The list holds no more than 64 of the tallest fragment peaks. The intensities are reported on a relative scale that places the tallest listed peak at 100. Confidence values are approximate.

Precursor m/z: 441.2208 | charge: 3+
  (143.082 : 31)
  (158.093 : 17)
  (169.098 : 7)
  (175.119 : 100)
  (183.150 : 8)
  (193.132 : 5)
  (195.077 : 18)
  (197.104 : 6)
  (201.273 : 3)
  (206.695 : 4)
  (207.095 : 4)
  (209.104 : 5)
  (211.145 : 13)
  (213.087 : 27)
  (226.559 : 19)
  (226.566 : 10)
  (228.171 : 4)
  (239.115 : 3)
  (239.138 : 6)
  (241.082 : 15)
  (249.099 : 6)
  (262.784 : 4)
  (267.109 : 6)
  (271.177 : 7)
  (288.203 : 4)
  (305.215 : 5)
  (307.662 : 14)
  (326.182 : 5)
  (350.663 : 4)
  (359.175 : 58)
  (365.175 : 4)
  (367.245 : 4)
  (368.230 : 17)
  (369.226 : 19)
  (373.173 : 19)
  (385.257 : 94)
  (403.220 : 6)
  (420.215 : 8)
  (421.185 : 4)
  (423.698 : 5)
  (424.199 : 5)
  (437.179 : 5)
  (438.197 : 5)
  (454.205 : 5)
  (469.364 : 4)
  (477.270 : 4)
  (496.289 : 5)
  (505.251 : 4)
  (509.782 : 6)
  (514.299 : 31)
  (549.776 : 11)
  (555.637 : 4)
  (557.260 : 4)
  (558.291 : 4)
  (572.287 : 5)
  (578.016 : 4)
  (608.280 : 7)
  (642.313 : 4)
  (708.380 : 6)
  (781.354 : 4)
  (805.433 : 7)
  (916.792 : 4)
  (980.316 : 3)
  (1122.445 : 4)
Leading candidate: [+42.0106]-M[+15.9949]NGRPGHEPLR (prob. 99%)
Mass error: +3.7 ppm
Matched intensity: 48%
Bond coverage: 8 of 10
Measured neutral mass: 1320.641 Da
Labelled peaks:
y1-17: 158.093
y1: 175.119
internal-PL-28: 183.150
y3^2+: 193.132
internal-PL: 211.145
internal-HE-28: 239.115
internal-HE-18: 249.099
internal-HE: 267.109
y2-17: 271.177
y2: 288.203
y5^2+: 326.182
y3-18: 367.245
y3-17: 368.230
y3: 385.257
y7^2+: 403.220
internal-PGHE: 421.185
y4-18: 496.289
y9^2+: 509.782
y4: 514.299
y10-17^2+: 558.291
y6: 708.380
y7: 805.433

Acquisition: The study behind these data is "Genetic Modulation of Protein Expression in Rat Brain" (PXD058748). The sample was prepared from Rattus norvegicus. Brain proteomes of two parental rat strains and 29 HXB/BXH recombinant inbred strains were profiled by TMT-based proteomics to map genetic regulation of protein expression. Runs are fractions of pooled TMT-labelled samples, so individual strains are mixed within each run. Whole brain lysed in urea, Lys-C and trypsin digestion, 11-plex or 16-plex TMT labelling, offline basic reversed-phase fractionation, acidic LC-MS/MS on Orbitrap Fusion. Conditions of this sample: material: whole brain. The proteins had been digested by trypsin. Mass spectrometer Orbitrap Fusion, fragmentation HCD.